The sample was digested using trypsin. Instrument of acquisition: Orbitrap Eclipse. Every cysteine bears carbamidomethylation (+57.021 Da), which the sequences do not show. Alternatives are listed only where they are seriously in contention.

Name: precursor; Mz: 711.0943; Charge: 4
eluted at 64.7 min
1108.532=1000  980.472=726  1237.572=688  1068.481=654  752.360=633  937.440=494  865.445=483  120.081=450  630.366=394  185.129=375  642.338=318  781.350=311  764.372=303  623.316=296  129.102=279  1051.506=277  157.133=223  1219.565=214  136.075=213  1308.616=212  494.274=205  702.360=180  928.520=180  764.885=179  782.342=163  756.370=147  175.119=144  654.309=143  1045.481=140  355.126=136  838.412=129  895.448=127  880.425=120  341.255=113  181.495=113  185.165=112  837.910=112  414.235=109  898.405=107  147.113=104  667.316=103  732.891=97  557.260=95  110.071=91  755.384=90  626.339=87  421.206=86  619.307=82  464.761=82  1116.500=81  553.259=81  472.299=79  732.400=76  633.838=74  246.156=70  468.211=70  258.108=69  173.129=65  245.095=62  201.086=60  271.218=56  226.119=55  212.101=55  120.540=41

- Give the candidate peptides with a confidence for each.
  KVIMSAPPKDDTPM[Oxidation]FVMGVNNDQYK, 99%

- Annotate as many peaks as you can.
  120.081 [immonium F], 129.102 [y1-H2O], 136.075 [immonium Y], 147.113 [y1], 341.255 [b3], 421.206 [y3-NH3], 472.299 [b4], 553.259 [y4], 557.260 [PKDDT internal], 630.366 [b6], 642.338 [b12 2+], 654.309 [y23 4+], 667.316 [y5], 755.384 [b14-H2O 2+], 764.372 [b14 2+], 781.350 [y6], 837.910 [b15 2+], 838.412 [b15 2+ isotope], 880.425 [y7], 937.440 [y8], 1068.481 [y9]